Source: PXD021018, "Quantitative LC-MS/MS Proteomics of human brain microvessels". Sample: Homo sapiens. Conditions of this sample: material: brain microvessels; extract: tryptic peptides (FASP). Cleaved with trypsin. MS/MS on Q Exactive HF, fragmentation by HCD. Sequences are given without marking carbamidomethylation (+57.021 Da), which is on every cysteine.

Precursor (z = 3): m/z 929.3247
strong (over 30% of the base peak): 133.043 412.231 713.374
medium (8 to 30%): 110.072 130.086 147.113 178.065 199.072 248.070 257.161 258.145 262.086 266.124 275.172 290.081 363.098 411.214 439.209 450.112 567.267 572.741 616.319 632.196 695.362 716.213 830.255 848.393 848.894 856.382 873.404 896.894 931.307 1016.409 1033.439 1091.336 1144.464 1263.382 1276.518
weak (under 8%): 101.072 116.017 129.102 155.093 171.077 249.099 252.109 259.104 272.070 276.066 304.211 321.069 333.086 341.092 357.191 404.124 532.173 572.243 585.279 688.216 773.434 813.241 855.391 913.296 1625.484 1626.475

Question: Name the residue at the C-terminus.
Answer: Lysine, K.

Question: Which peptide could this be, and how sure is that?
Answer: CECEHNTCGDSCDQCCPGFHQK
Confidence in the match: secure, 99%

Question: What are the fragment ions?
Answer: imm Q 101.072 | imm H 110.072 | y1-18 129.102 | y1-17 130.086 | a1 133.043 | y1 147.113 | int SC 248.070 | int HN 252.109 | y2-18 257.161 | y2-17 258.145 | a2 262.086 | int HQ 266.124 | b2-18 272.070 | y2 275.172 | int CD 276.066 | b2 290.081 | int CC 321.069 | int CGD 333.086 | y6^2 357.191 | int DSC 363.098 | int CDQ 404.124 | y3 412.231 | int PGFH 439.209 | b3 450.112 | int PGFHQ 567.267 | y9-17^2 572.741 | y5 616.319 | b10^2 632.196 | a5 688.216 | y6 713.374 | b5 716.213 | b13^2 813.241 | b6 830.255 | y7-17 856.382 | y7 873.404 | b7-18 913.296 | b7 931.307 | y8-17 1016.409 | y8 1033.439 | b8 1091.336 | y9-17 1144.464 | b10 1263.382 | y10 1276.518 | b13 1625.484

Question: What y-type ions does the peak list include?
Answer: y1, y2, y3, y5, y6, y7, y8 and y10.